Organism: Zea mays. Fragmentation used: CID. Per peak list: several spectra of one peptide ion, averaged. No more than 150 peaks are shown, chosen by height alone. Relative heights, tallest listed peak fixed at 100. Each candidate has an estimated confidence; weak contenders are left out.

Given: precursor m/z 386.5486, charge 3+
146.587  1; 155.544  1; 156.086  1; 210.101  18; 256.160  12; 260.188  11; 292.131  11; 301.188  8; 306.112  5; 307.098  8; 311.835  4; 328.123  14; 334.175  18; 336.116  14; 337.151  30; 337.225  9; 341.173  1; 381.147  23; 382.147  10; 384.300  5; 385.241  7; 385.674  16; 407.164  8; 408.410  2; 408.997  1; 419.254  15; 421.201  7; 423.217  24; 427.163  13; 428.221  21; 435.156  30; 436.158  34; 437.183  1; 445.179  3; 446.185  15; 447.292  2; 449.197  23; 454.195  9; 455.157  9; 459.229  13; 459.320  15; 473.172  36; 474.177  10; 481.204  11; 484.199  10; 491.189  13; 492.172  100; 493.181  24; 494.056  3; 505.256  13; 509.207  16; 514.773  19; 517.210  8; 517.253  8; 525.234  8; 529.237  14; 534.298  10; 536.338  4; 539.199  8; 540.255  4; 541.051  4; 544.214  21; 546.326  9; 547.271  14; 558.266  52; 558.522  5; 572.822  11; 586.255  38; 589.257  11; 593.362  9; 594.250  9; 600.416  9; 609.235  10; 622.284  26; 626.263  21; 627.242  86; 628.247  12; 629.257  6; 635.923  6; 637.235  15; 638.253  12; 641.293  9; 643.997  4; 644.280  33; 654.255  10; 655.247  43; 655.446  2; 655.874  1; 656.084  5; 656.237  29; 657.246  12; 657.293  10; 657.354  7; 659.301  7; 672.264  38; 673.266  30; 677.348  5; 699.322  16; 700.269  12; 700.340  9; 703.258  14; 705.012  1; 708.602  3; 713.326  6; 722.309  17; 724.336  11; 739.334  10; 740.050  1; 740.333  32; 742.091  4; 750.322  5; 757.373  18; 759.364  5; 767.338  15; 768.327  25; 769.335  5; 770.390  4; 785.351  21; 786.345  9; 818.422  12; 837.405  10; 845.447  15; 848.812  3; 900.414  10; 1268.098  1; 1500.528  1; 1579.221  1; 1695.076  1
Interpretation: LQAHDGYILK (0.90)
Modifications: none; Molecular formula: C53H84N14O15; Calculated mass: 1156.6241 Da; Share of listed intensity explained: 10%; Order taken from the database: L1-A3, H4-D5, L9-K10
Matched peaks: b6 at 622.284, b7-NH3 at 768.327, y7^2 at 423.217, b7 at 785.351, y7 at 845.447, b7-H2O at 767.338, b5-H2O at 547.271, y2 at 260.188, y5 at 593.362, b7 iso1 at 786.345, b7-NH3 iso1 at 769.335, y4 at 536.338